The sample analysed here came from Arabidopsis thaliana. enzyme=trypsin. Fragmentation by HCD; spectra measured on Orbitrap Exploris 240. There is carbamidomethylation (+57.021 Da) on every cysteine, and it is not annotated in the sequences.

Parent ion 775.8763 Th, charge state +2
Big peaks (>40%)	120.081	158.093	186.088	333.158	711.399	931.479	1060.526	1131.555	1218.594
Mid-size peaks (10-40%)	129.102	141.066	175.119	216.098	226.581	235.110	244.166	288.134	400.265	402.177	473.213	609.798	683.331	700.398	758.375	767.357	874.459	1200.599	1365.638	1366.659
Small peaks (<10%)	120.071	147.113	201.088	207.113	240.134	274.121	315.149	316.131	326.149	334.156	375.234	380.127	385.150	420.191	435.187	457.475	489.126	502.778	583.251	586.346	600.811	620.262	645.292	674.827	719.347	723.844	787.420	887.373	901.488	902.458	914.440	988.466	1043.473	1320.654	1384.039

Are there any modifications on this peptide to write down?
No reportable modification.

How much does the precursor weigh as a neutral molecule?
Take the m/z, subtract 1.00728, multiply what remains by 2, and you get 1549.738 Da.

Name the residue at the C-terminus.
Lysine, i.e. K.

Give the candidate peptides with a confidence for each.
NAFSAEGSSNWRPK (0.99)

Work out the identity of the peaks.
mz,ion
120.081,immonium F
129.102,y1-18
147.113,y1
158.093,a2
186.088,b2
201.088,AE internal
207.113,FS-28 internal
235.110,FS internal
244.166,y2
315.149,b3-18
316.131,b3-17
333.158,b3
400.265,y3
402.177,b4-18
420.191,b4
435.187,FSAE internal
473.213,b5-18
586.346,y4
609.798,y11(2+)
620.262,b6
645.292,b12-18(2+)
674.827,y12-17(2+)
683.331,y12(2+)
700.398,y5
767.357,p-17(2+)
787.420,y6
874.459,y7
914.440,y8-17
931.479,y8
1043.473,y9-17
1060.526,y9
1131.555,y10
1200.599,y11-18
1218.594,y11
1365.638,y12

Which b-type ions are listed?
b2, b3, b4 and b6.

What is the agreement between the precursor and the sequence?
Since the calculated m/z is 775.8710, the error works out to +6.9 ppm.

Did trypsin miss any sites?
None present.

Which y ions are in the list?
y1, y2, y3, y4, y5, y6, y7, y8, y9, y10, y11 and y12.